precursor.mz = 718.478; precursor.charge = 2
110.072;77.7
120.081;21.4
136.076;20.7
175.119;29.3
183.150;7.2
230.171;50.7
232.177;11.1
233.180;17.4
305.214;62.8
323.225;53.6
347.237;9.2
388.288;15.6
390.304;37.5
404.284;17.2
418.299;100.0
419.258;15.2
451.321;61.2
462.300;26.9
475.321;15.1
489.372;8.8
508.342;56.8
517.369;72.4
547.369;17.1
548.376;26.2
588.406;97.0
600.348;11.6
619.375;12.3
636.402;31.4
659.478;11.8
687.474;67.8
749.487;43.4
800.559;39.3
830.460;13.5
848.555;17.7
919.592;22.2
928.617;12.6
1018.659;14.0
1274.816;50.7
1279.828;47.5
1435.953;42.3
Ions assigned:
451.321	y1 +K[TMTpro]
508.342	y2 +G
636.402	y3 +Q
749.487	y4 +L
848.555	y5 +V
919.592	y6 +A
1018.659	y7 +V
418.299	b1 +[TMTpro]-L
517.369	b2 +V
588.406	b3 +A
687.474	b4 +V
800.559	b5 +L
928.617	b6 +Q
619.375	y3-NH3
390.304	a1
489.372	a2
659.478	a4
1435.953	precursor
305.214	whole tag
Ranked matches: {"[TMTpro]-LVAVLQGK[TMTpro]": 0.99}
Theoretical neutral mass: 1434.9419 Da
Matched intensity: 59%
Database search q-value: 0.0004
Taxon: Homo sapiens
Neutral mass: 1434.941 Da

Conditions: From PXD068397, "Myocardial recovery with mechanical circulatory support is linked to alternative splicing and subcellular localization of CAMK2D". The analysed material came from Homo sapiens. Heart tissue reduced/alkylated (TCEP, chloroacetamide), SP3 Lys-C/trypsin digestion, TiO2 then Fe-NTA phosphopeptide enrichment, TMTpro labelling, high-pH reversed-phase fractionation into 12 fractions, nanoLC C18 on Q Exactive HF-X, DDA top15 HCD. Protein cleavage by trypsin. The measurements were made on Q Exactive HF-X. Multiply charged fragments may be listed at their singly charged m/z, since the data were charge-deconvoluted.